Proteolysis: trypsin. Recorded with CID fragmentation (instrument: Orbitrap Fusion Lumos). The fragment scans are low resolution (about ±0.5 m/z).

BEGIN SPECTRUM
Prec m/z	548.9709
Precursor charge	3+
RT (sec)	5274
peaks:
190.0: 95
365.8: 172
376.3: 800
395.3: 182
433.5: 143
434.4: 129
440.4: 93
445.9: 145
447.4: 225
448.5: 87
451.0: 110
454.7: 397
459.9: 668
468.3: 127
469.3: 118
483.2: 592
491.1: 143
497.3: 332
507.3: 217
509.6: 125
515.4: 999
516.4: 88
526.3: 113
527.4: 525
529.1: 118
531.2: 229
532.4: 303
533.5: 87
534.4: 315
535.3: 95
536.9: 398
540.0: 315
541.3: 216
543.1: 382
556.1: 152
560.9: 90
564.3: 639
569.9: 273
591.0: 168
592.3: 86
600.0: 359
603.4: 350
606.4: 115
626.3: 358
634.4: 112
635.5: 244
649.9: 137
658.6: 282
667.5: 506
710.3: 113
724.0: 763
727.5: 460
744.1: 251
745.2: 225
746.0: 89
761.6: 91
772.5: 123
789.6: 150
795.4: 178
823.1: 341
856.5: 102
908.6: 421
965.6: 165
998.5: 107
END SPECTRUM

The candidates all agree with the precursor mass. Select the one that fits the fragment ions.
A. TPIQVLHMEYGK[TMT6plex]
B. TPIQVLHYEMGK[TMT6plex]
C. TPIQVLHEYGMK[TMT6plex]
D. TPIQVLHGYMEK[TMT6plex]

TPIQVLHEYGMK[TMT6plex] (C).

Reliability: 99%
Ion assignments: y1 at 376.3 | b7(2+) at 395.3 | b4 at 440.4 | b8(2+) at 459.9 | y10(3+) at 483.2 | y6(2+) at 497.3 | y2 at 507.3 | y11(3+) at 515.4 | b9(2+) at 541.3 | precursor-H2O(3+) at 543.1 | b10-H2O(2+) at 560.9 | y3 at 564.3 | b10(2+) at 569.9 | y8(2+) at 603.4 | b11(2+) at 635.5 | y9(2+) at 667.5 | y4-NH3 at 710.3 | y10(2+) at 724.0 | y4 at 727.5 | y11(2+) at 772.5 | b7 at 789.6 | y5 at 856.5